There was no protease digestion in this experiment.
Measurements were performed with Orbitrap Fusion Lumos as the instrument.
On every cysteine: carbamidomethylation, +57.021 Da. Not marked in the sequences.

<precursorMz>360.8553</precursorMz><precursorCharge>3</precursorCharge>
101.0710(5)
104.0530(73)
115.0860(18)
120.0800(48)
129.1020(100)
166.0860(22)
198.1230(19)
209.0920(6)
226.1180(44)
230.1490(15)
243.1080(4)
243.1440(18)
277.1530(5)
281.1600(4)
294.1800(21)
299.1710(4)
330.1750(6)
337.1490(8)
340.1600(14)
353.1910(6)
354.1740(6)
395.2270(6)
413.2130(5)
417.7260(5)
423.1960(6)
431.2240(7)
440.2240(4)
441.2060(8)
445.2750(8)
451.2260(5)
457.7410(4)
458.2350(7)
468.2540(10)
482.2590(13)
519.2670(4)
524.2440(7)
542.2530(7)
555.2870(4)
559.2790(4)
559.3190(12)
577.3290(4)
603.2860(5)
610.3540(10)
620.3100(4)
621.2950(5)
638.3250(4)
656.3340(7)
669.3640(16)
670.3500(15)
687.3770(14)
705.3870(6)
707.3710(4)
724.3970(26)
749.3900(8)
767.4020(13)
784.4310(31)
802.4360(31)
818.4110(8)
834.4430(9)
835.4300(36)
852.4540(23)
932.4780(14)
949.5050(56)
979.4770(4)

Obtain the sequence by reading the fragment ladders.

The uncharged mass of the precursor at m/z 360.8553 (3+) is 1079.544 Da.

With water plus a proton (19.018) as the starting point, the y ladder from the C-terminus reads:
y1 166.0860: +147.0682 = F
y2 294.1800: +128.0940 = K
y3 395.2270: +101.0470 = T
y4 482.2590: +87.0320 = S
y5 610.3540: +128.0950 = K
y6 724.3970: +114.0430 = N
y7 852.4540: +128.0570 = Q
y8 949.5050: +97.0510 = P
Taking the last y ion from MH+ leaves 131.05 = M

The matching peptide is MPQNKSTKF; 1079.543 Da is its calculated mass.

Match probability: 99%
Peak annotations: imm. Q at 101.0710, imm. M at 104.0530, imm. F at 120.0800, y1 at 166.0860, internal-PQ-CO at 198.1230, internal-PQ at 226.1180, internal-TK at 230.1490, internal-QN at 243.1080, internal-NK at 243.1440, y2-NH3 at 277.1530, y2 at 294.1800, internal-NKS at 330.1750, internal-PQN at 340.1600, y3 at 395.2270, y7-H2O++ at 417.7260, internal-NKST at 431.2240, internal-KSTK at 445.2750, b8++ at 458.2350, internal-PQNK at 468.2540, y4 at 482.2590, internal-PQNKS at 555.2870, y5 at 610.3540, internal-PQNKST at 656.3340, y6-NH3 at 707.3710, y6 at 724.3970, y7-H2O at 834.4430, y7-NH3 at 835.4300, y7 at 852.4540, y8-NH3 at 932.4780, y8 at 949.5050